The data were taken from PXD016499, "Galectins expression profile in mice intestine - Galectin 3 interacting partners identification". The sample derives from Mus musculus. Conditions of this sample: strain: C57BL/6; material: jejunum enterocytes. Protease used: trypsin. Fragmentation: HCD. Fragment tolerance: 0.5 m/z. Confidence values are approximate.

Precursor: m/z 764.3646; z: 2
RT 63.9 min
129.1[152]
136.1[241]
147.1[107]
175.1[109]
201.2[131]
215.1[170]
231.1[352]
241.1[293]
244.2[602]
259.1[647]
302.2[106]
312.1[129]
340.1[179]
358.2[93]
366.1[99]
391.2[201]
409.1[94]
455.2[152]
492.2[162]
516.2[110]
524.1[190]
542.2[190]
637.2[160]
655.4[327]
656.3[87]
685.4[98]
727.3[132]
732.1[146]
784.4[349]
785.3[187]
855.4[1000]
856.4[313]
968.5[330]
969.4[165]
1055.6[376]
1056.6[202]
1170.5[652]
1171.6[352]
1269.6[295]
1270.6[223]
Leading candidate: EEVDSLAEYTFPK
Assignment confidence: firm
Alternative assignments: none close
PTMs: none; Theoretical neutral mass: 1526.7141 Da; Precursor error: +0.4 ppm; Matched intensity: 85%; Bond coverage: 11 of 12; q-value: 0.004; Protein: Unconventional myosin-VIIb (Myo7b, Q99MZ6); Residues: 963-975; Organism: Mus musculus; Order taken from the database: none
Fragment matches:
* 129.1 = y1-18
* 136.1 = imm. Y
* 147.1 = y1
* 231.1 = a2
* 241.1 = b2-18
* 244.2 = y2
* 259.1 = b2
* 340.1 = b3-18
* 358.2 = b3
* 391.2 = y3
* 455.2 = b4-18
* 492.2 = y4
* 542.2 = b5-18
* 637.2 = y5-18
* 655.4 = y5
* 656.3 = y5 M+1
* 784.4 = y6
* 785.3 = y6 M+1
* 855.4 = y7
* 856.4 = y7 M+1
* 968.5 = y8
* 969.4 = y8 M+1
* 1055.6 = y9
* 1056.6 = y9 M+1
* 1170.5 = y10
* 1171.6 = y10 M+1
* 1269.6 = y11
* 1270.6 = y11 M+1